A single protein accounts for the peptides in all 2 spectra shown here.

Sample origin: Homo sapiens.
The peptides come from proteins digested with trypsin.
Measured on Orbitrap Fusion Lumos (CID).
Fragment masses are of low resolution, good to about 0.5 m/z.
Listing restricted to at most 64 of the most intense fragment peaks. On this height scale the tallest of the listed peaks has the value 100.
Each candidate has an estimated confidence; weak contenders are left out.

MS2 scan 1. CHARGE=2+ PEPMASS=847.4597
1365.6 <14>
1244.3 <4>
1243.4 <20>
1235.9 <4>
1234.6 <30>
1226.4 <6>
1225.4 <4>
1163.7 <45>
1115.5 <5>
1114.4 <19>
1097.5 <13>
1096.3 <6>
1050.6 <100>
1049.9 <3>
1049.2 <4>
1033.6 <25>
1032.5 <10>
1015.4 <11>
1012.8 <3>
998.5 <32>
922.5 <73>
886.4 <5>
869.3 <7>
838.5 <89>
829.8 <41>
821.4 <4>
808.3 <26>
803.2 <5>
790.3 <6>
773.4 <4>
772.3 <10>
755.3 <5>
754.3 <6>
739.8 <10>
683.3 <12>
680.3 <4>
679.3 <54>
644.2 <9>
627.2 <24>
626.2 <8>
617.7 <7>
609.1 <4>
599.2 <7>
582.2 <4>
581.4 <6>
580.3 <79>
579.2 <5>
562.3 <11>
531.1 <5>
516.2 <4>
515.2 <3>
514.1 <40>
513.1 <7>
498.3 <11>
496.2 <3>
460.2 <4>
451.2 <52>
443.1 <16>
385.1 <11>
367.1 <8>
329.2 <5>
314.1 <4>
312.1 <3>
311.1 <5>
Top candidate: QSIMAIQNEVEK[+304.2071] - 0.99
Annotated peaks: {"y(6)": 1050.6, "precursor-H2O++": 838.5, "y(2)": 580.3, "y(5)": 922.5, "y(3)": 679.3, "y(1)": 451.2, "y(7)": 1163.7, "b(5)-NH3": 514.1, "y(8)": 1234.6, "y(4)": 808.3, "b(6)-NH3": 627.2, "b(11)": 1243.4, "b(10)": 1114.4, "b(4)-NH3": 443.1, "y(9)": 1365.6, "b(10)-NH3": 1097.5, "y(9)++": 683.3, "y(2)-H2O": 562.3, "b(9)": 1015.4, "y(10)++": 739.8, "b(7)": 772.3, "y(6)-H2O": 1032.5, "b(6)": 644.2, "b(6)-H2O": 626.2, "b(5)-H2O": 513.1, "b(8)-NH3": 869.3, "y(8)++": 617.7, "b(10)-H2O": 1096.3, "b(11)-NH3": 1226.4, "y(2) iso1": 581.4, "y(4)-H2O": 790.3, "b(7)-H2O": 754.3, "b(5)": 531.1, "b(3)": 329.2, "b(8)": 886.4, "b(10) iso1": 1115.5, "b(3)-H2O": 311.1, "b(4)": 460.2, "b(11) iso1": 1244.3, "b(11)-H2O": 1225.4, "y(3) iso1": 680.3, "b(7) iso1": 773.4, "b(5)-NH3 iso1": 515.2}

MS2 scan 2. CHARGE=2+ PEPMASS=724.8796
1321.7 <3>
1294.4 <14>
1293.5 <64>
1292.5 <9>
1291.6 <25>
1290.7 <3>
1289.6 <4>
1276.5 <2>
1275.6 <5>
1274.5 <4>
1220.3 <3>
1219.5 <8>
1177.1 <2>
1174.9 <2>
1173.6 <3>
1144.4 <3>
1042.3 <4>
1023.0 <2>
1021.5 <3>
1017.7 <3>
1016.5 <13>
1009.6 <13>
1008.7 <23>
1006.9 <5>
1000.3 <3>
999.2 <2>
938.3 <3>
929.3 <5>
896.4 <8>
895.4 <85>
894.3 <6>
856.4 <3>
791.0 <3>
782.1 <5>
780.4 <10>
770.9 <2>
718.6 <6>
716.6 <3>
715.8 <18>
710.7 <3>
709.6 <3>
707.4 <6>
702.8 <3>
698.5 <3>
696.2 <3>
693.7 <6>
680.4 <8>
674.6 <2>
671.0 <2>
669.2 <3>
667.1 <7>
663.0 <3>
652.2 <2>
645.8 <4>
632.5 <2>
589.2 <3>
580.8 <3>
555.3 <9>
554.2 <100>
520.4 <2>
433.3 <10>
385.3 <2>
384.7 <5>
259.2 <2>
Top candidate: [+304.2071]-QSFIDFMTR - 0.99
Annotated peaks: {"y(4)": 554.2, "b(5)": 895.4, "precursor-H2O++": 715.8, "y(8)": 1016.5, "b(4)": 780.4, "b(1)": 433.3, "y(4) iso1": 555.3, "b(5) iso1": 896.4, "y(7)": 929.3, "b(8)": 1274.5, "b(7)": 1173.6, "y(5)": 669.2, "b(2)": 520.4, "y(5)-NH3": 652.2}

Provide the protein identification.
Alpha-actinin-2 (ACTN2, P35609).

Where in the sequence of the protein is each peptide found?
QSIMAIQNEVEK (573-584), QSFIDFMTR (812-820).

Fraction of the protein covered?
The covered part amounts to 21 of 894 residues (2%).